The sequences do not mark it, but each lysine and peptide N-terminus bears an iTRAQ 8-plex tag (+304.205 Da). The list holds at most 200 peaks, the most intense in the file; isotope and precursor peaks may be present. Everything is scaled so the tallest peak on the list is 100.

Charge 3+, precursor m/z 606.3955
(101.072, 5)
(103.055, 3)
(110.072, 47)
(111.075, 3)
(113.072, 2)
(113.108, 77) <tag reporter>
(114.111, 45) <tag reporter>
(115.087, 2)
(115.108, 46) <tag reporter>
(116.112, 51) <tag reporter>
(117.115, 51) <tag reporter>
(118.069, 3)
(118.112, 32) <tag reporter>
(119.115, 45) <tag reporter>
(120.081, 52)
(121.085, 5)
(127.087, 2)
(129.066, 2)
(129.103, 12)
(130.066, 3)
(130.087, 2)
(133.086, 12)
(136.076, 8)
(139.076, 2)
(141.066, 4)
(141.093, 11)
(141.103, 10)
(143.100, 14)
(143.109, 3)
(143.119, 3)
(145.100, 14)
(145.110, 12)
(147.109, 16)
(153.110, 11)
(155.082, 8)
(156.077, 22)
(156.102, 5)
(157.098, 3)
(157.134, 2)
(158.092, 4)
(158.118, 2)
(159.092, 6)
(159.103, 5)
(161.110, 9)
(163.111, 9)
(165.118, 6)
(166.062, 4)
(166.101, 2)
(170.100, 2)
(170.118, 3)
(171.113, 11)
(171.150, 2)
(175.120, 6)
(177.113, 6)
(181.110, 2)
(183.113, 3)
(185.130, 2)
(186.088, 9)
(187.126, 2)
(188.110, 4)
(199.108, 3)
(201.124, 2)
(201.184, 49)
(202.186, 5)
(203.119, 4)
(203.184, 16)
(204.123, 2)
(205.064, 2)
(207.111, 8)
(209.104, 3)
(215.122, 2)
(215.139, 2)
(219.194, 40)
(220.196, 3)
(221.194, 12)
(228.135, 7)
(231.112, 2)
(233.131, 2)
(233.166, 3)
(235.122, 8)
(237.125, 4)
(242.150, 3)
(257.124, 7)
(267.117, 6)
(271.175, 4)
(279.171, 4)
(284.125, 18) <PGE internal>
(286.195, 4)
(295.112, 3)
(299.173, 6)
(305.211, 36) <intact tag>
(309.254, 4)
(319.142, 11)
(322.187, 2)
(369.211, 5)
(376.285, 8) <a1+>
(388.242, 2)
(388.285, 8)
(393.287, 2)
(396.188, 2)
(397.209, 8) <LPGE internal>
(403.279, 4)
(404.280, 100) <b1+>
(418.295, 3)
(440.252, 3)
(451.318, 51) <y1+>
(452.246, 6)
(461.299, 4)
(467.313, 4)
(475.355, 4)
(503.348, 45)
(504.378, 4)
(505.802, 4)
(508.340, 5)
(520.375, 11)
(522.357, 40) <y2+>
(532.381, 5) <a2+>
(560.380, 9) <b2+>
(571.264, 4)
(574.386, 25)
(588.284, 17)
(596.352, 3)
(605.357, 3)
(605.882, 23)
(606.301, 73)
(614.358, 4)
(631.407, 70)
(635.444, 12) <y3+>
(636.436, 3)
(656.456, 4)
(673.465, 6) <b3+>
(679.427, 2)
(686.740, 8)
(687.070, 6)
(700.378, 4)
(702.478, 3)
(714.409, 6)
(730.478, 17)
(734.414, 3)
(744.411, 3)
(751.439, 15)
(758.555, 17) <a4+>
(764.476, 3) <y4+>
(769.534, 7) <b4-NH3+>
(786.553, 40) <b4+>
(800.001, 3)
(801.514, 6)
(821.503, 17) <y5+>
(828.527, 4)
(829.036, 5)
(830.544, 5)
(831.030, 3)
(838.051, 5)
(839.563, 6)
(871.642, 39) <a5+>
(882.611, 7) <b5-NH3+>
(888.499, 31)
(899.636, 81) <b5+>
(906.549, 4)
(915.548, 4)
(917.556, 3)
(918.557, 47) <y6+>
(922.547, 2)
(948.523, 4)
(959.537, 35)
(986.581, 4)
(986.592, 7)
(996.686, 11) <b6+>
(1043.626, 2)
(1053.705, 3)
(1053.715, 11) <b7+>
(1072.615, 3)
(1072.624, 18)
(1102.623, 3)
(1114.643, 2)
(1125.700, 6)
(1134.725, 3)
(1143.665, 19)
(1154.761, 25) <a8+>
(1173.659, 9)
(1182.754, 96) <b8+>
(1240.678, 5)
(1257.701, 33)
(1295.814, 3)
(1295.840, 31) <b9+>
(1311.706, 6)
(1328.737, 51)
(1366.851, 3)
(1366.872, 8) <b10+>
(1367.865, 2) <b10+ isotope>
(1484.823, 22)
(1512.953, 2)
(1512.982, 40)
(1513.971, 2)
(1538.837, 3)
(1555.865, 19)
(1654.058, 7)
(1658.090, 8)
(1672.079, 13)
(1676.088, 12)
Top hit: VRLLLPGELAK
Confidence in the match: near certain
PTMs: only the fixed ones
Elemental formula: C70[13C]14H149N21[15N]2O20
Calculated mass: 1816.1760 Da
Mass error: -6.2 ppm
Bonds covered: 10 of 10
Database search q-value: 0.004
Order not shown by the fragments: none

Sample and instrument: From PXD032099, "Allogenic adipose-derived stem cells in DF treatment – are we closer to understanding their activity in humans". This sample is of Homo sapiens origin. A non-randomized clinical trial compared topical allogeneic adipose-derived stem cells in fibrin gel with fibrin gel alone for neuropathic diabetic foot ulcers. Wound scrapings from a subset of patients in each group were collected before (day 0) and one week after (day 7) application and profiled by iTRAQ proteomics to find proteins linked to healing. Conditions of this sample: material: wound scraping; clinical group: neuropathic diabetic foot ulcer. The digestion used trypsin. Note that the instrument was Q Exactive. The software merged each recognised isotope cluster into one peak at charge 1.